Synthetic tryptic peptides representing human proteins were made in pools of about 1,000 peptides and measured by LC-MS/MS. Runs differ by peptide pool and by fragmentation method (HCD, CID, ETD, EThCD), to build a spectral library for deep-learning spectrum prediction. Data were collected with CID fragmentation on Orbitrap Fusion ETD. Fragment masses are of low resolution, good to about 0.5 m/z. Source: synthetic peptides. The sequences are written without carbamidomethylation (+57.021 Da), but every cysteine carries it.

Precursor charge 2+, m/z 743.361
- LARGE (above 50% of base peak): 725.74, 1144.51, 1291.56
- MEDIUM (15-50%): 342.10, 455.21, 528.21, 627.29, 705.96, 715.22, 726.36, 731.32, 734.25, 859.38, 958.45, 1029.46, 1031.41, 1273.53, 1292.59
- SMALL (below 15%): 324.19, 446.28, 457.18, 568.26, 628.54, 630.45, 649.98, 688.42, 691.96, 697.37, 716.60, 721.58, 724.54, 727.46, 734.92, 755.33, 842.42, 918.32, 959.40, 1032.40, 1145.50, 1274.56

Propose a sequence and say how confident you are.
GHFDAVQYLLEHG - 99%

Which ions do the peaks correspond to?
b3-H2O = 324.19; y3 or b3 = 342.10; y4 = 455.21; b4 = 457.18; b5 = 528.21; y5 = 568.26; b6 = 627.29; b12++ or y12-H2O++ = 705.96; y6 = 731.32; prec-H2O++ = 734.25; b7 = 755.33; y7-NH3 = 842.42; y7 = 859.38; b8 = 918.32; y8 = 958.45; y8 13C = 959.40; y9 = 1029.46; b9 = 1031.41; b9 13C = 1032.40; y10 = 1144.51; y10 13C = 1145.50; b11 = 1273.53; y11 = 1291.56; y11 13C = 1292.59

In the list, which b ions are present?
b4, b5, b6, b7, b8, b9 and b11.

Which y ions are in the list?
y4, y5, y6, y7, y8, y9, y10 and y11.

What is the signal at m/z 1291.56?
m/z 1291.56 = y11; the last 11 residues (FDAVQYLLEHG), charge 1+.